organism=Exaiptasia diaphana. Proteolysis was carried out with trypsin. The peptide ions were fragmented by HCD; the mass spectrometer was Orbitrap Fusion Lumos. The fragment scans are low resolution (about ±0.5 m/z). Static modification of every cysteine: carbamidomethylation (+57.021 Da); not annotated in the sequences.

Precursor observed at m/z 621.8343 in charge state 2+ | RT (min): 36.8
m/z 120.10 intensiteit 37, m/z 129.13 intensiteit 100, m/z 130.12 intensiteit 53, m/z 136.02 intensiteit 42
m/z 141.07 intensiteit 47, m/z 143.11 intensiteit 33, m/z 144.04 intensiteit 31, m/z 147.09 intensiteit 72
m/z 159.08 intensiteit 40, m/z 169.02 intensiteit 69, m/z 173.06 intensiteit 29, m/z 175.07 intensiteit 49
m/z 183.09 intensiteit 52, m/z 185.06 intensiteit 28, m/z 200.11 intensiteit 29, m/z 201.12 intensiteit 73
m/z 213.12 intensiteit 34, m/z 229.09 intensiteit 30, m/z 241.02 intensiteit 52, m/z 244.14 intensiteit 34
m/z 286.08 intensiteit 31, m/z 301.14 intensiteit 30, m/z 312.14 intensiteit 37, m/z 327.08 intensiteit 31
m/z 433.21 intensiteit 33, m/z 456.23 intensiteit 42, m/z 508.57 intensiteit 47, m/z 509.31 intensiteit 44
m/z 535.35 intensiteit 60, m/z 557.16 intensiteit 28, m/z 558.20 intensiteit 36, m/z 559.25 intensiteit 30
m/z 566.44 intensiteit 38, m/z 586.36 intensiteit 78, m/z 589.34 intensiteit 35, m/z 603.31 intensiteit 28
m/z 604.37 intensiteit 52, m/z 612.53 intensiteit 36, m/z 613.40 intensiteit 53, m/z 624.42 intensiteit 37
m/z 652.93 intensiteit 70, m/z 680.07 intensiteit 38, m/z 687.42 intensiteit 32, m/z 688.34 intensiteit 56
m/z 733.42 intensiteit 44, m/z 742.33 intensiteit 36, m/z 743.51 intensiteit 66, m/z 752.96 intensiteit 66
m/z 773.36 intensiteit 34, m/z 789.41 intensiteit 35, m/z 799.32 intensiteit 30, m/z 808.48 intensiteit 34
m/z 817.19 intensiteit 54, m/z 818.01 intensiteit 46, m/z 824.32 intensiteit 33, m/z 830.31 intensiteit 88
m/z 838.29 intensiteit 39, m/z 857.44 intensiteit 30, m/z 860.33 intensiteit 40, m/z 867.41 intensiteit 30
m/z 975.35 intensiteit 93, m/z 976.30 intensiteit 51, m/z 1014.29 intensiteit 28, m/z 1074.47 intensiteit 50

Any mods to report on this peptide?
No.

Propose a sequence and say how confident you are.
APVDSESTPLVK
Reliability: firm

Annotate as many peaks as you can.
a2 at 141.07 | y1 at 147.09 | b2 at 169.02 | y4 at 456.23 | y5 at 557.16 | y11^2 at 586.36 | precursor-18^2 at 612.53 | y7 at 773.36 | y8 at 860.33 | y9 at 975.35 | y9 isotope at 976.30 | y10 at 1074.47

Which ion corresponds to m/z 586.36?
Ion y11^2 is the peak at m/z 586.36: the last 11 residues (PVDSESTPLVK), charge 2+.

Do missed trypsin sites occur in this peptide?
Missed sites: 0.

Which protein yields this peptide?
Lysosomal dipeptide transporter MFSD1 (A0A913X6J0), residues 2 to 13.